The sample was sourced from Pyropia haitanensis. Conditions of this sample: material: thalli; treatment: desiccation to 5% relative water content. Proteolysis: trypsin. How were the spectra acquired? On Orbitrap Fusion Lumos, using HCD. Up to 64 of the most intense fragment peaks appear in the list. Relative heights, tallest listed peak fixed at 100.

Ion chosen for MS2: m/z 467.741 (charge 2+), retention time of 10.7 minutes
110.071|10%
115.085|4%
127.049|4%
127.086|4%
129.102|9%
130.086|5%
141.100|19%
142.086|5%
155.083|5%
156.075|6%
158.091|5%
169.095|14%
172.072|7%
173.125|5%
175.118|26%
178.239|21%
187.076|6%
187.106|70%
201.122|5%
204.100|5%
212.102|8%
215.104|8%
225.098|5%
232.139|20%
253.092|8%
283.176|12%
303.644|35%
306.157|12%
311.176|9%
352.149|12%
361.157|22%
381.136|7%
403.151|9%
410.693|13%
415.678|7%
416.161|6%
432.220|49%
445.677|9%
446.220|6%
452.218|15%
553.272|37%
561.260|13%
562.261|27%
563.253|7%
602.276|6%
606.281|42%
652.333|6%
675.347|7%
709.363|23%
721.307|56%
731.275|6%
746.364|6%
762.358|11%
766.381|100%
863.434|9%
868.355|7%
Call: APGGVTGYGR (confidence 0.99)
Molecular formula: C40H63N13O13
Calculated mass: 933.4668 Da
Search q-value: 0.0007
Neutral mass: 933.467 Da
Order taken from the database: G7-Y8
Assignments: {"141.100": "a2", "158.091": "y1-NH3", "169.095": "b2", "175.118": "y1", "212.102": "internal PGG", "232.139": "y2", "432.220": "y9++", "452.218": "y4", "553.272": "y5", "652.333": "y6", "709.363": "y7", "766.381": "y8", "863.434": "y9"}